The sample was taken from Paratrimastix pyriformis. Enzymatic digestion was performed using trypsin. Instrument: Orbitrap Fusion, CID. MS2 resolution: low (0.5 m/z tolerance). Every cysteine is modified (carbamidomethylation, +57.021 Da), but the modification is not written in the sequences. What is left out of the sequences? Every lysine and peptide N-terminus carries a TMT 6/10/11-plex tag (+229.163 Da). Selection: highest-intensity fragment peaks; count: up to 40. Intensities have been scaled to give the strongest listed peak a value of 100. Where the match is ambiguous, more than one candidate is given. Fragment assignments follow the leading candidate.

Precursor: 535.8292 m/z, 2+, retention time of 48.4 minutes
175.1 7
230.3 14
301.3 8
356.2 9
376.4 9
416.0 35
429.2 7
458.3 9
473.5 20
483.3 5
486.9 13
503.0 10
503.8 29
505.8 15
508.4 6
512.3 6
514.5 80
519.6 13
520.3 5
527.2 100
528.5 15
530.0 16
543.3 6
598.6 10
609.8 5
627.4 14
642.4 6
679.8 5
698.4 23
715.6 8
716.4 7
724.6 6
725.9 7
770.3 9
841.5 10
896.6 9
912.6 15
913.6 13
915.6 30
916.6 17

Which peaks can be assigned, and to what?
y1+: 175.1
y5+: 543.3
y6+: 642.4
b1+: 301.3
b2+: 429.2
b4+: 627.4
b5+: 698.4
b7+: 896.6
y3-NH3+: 356.2
p-H2O++: 527.2

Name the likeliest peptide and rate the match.
AQVVAPTR
How sure: almost certain, 99%
Other candidates: none

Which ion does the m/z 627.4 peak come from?
Peak at m/z 627.4, assigned b4+: the first 4 residues (AQVV), charge 1+.